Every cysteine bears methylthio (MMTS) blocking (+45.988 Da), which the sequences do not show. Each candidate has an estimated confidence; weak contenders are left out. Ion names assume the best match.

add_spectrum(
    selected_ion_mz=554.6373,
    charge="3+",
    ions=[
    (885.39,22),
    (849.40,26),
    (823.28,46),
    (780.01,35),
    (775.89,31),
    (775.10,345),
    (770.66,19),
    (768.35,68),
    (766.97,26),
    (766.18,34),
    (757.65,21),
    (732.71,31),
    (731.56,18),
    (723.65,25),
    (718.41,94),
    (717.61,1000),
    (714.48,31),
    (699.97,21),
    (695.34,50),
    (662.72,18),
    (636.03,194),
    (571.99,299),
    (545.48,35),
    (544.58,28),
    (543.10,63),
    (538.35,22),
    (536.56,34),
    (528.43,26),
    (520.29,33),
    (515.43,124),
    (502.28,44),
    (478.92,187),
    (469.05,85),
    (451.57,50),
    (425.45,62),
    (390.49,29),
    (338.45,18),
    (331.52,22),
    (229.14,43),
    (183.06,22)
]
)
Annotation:
515.43	y8²⁺
571.99	y9²⁺
636.03	y10²⁺
717.61	y11²⁺
478.92	y11³⁺
775.10	y12²⁺
229.14	b2
520.29	b4
Best candidate: LDYQLQIQTIDRR (almost certain, 99%)
PTMs: none; Theoretical neutral mass: 1660.8897 Da; Error: +0.2 ppm; Explained intensity: 66%; Taxon: Bemisia tabaci; Neutral mass: 1660.890 Da; Order not fixed by the main ion series: Q6-R13

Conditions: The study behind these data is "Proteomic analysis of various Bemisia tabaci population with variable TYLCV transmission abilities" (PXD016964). Species of origin: Bemisia tabaci. Adults ground in liquid nitrogen, TCA-acetone precipitation, urea solubilisation, DTT reduction, MMTS blocking, trypsin digestion, SPE desalting; nanoLC C18 on LTQ Orbitrap Velos, top-10 DDA, triplicate injections with blanks. The sample: material: whole adult insects; medium: cotton seedlings. Proteolytic enzyme: trypsin. The mass spectrometer used for acquisition was LTQ Orbitrap Velos. Fragment m/z values are accurate only to about 0.5.